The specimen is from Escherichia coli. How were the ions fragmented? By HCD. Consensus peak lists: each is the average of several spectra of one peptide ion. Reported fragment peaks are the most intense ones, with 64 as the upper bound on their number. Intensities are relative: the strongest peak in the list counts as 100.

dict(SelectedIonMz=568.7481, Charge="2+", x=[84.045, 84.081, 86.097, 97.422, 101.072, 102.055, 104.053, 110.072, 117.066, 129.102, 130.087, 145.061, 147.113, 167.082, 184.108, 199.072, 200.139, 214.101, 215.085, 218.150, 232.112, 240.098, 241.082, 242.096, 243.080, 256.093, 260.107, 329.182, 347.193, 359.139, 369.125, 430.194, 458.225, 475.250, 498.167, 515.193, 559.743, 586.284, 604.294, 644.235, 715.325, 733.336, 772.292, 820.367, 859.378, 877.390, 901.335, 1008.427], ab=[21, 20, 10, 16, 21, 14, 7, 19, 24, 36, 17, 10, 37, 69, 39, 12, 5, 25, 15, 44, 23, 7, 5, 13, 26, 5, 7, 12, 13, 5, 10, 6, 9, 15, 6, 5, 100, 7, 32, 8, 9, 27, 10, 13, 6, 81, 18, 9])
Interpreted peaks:
m/z 147.11: y1
m/z 218.15: y2
m/z 347.19: y3
m/z 475.25: y4
m/z 604.29: y5
m/z 733.34: y6
m/z 820.37: y7
m/z 877.39: y8
m/z 1008.43: y9
m/z 260.11: b2
m/z 129.10: y1-18
m/z 130.09: y1-17
m/z 200.14: y2-18
m/z 329.18: y3-18
m/z 458.23: y4-17
m/z 586.28: y5-18
m/z 715.33: y6-18
m/z 859.38: y8-18
m/z 430.19: y8-18^2
m/z 242.10: b2-18
m/z 243.08: b2-17
m/z 515.19: b5-18
m/z 644.24: b6-18
m/z 772.29: b7-18
m/z 901.34: b8-18
m/z 101.07: a1
m/z 232.11: a2
m/z 559.74: parent-18^2
m/z 117.07: int. GS-28
m/z 145.06: int. GS
m/z 84.05: imm E-18
m/z 84.08: imm K-17
m/z 102.06: imm E
m/z 104.05: imm M
Top candidate: QMGSEEQEAK, 99%
PTMs: none | Theoretical neutral mass: 1135.4816 Da | Intensity explained: 74% | Bond coverage: 9 of 9 | Source protein: Hydroxycarboxylate dehydrogenase B (hcxB, P30178) | Protein positions: 22-31 | Stretches of unproven order: none